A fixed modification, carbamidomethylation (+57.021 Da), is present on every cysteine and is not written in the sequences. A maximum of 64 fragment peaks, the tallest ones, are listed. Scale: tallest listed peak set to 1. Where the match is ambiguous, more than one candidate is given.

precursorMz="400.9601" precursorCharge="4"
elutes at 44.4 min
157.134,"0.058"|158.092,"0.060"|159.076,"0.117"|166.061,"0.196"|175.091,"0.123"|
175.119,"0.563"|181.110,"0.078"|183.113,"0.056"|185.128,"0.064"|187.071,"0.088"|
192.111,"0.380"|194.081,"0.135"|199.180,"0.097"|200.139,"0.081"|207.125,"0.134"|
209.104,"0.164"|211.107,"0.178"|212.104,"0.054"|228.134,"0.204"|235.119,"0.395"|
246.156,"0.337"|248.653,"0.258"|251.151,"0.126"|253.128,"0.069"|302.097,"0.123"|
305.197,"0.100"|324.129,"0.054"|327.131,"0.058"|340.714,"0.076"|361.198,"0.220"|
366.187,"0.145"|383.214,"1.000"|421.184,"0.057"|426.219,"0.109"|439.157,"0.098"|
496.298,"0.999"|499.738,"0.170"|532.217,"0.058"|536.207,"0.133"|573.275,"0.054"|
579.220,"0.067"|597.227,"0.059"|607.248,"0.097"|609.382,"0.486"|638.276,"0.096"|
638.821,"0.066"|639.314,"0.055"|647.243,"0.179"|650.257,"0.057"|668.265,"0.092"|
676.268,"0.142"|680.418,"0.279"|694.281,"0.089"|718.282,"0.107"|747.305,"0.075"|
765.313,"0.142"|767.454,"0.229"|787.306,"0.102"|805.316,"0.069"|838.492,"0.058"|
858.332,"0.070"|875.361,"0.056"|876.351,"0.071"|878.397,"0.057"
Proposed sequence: VQPHADDASALLHAR
Estimated probability: 0.99
Molecular formula: C68H109N23O22
Precursor error: -0.3 ppm
Bonds covered: 10 of 14
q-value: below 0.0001
Taxon: Cupriavidus metallidurans
Order taken from the database: V1-Q2, H4-D7
Fragment assignments: y1 at 175.12; y2 at 246.16; y3 at 383.21; y3++ at 192.11; y4 at 496.30; y4++ at 248.65; y5 at 609.38; y5++ at 305.20; y6 at 680.42; y6++ at 340.71; y7 at 767.45; y8 at 838.49; y12++ at 638.82; y12+++ at 426.22; b2 at 228.13; y1-NH3 at 158.09; y3-NH3 at 366.19; b2-NH3 at 211.11; a2 at 200.14; int AL-CO at 157.13; int AS at 159.08; int AL at 185.13; int AD at 187.07; int PH-CO at 207.13; int HA at 209.10; int PH at 235.12; int LH at 251.15; int ADD at 302.10; int HAD at 324.13; int PHAD at 421.18; int HADD at 439.16; int PHADD at 536.21; int PHADDA at 607.25

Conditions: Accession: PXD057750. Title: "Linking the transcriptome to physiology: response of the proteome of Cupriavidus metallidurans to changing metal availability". The sample was obtained from Cupriavidus metallidurans CH34. Recorded for this sample: medium: Tris-buffered mineral salt medium with sodium gluconate. The proteins underwent trypsin digestion. Instrument = Orbitrap Exploris 480; fragmentation = HCD.